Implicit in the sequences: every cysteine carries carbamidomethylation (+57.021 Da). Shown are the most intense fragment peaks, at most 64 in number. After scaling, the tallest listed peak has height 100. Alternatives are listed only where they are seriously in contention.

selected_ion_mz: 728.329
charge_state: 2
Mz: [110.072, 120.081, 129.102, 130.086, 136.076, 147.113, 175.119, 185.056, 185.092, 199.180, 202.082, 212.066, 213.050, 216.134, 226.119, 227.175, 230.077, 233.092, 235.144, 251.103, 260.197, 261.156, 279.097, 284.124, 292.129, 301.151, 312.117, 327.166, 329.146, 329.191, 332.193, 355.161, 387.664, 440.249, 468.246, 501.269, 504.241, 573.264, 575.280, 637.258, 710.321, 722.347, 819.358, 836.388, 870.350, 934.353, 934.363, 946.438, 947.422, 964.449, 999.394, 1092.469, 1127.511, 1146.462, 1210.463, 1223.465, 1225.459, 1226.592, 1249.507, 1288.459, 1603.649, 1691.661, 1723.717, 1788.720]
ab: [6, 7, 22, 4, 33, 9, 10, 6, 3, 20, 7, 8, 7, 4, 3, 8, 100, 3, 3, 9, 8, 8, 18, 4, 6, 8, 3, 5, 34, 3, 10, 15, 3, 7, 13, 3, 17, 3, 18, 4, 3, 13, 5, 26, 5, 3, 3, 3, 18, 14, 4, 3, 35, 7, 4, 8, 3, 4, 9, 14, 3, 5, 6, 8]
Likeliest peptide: DNVYQNFAGDANK
How sure: 99%
Alternative assignments: none close
PTMs: none
Elemental formula: C62H90N18O23
Monoisotopic mass: 1454.6426 Da
Intensity explained: 62%
Backbone bonds with an ion: 10 of 12
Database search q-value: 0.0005
Source protein: SFRICE_014130 (LOC118280960, A0A2H1WE80)
Residues: 244-256
Protein's organism: Spodoptera frugiperda
Observed mass: 1454.643 Da
Residues whose order the peaks leave open: D1-N2, G9-D10
Peak identities:
* 120.08 = immonium F
* 129.10 = y1-H2O
* 130.09 = y1-NH3
* 136.08 = immonium Y
* 147.11 = y1
* 202.08 = a2
* 212.07 = b2-H2O
* 213.05 = b2-NH3
* 230.08 = b2
* 261.16 = y2
* 292.13 = int YQ
* 301.15 = a3
* 312.12 = b3-NH3
* 329.15 = b3
* 332.19 = y3
* 504.24 = y5
* 575.28 = y6
* 722.35 = y7
* 819.36 = y8-NH3
* 836.39 = y8
* 946.44 = y9-H2O
* 947.42 = y9-NH3
* 964.45 = y9
* 1127.51 = y10

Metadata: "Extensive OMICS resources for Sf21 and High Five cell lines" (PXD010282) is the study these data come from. Species listed for the study: Spodoptera frugiperda and Trichoplusia ni. Enzymatic digestion was performed using trypsin. Fragment m/z values are singly charged equivalents where a charge could be assigned, and as recorded otherwise.